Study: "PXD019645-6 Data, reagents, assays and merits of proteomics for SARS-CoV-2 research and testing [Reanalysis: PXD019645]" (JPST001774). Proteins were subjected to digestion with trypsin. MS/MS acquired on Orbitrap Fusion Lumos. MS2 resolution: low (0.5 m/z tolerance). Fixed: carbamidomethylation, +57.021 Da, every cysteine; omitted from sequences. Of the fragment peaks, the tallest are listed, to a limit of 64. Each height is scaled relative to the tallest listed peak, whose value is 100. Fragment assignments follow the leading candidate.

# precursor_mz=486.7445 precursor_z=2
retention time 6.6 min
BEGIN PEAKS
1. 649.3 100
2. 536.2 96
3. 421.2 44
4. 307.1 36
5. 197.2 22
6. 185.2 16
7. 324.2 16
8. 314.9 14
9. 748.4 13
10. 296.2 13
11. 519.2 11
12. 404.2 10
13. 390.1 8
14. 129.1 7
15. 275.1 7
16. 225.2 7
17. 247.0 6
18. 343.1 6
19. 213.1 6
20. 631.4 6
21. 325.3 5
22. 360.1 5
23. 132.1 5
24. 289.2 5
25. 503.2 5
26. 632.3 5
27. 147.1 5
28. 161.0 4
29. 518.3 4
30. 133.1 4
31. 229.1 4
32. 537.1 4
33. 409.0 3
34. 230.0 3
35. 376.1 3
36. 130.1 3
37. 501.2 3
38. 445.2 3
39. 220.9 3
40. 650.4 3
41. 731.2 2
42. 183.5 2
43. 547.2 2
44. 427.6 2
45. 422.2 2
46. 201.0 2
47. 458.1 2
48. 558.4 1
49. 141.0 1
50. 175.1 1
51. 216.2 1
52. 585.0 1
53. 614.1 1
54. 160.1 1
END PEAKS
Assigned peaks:
* 147.1 = y(1)
* 307.1 = y(2)
* 649.3 = y(6)
* 324.2 = b(3)
* 129.1 = y(1)-H2O
* 289.2 = y(2)-H2O
* 631.4 = y(6)-H2O
* 296.2 = a(3)
* 650.4 = y(6) 13C
Interpretation: EPPATGLCK (85%); else another sequence or form (15%)
Monoisotopic mass: 971.4746 Da | Precursor error: -0.2 ppm | Backbone bonds with an ion: 3 of 8 | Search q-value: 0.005